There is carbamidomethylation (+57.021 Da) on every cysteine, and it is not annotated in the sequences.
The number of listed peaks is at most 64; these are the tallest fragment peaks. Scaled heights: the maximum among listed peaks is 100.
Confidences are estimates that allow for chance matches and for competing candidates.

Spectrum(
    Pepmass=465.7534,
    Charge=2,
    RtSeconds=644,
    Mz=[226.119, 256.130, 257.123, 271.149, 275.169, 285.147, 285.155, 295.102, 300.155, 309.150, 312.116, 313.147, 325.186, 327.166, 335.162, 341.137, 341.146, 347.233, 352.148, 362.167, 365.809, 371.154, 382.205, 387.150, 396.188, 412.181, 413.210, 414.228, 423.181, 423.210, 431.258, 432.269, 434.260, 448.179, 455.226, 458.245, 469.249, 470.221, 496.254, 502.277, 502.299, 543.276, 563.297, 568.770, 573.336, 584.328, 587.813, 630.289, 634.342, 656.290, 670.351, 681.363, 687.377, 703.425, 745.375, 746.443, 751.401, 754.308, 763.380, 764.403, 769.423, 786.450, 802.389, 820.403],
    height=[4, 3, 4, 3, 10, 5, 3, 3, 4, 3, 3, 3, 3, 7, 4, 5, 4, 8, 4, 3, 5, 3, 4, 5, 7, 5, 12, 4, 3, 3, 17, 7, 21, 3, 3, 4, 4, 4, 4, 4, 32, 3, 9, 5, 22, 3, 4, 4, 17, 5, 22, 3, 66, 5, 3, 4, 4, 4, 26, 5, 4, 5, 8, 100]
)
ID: GSVNAAGVAGK (0.99)
Calculated monoisotopic mass: 929.4930 Da
Intensity explained: 35%
Bond coverage: 6 of 10
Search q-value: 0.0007
Neutral mass: 929.492 Da
Matched peaks: 226.119 (b3-H2O) | 257.123 (int NAA) | 275.169 (y3) | 285.155 (int VNA) | 341.146 (b4-NH3) | 412.181 (b5-NH3) | 414.228 (y5-NH3) | 431.258 (y5) | 502.299 (y6) | 573.336 (y7) | 670.351 (y8-NH3) | 687.377 (y8) | 769.423 (y9-NH3) | 786.450 (y9)

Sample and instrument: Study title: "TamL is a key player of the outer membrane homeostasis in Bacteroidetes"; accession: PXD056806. This one is from Flavobacterium johnsoniae. Conditions of this sample: medium: CYE medium. The peptides come from proteins digested with trypsin. Which instrument? timsTOF Pro.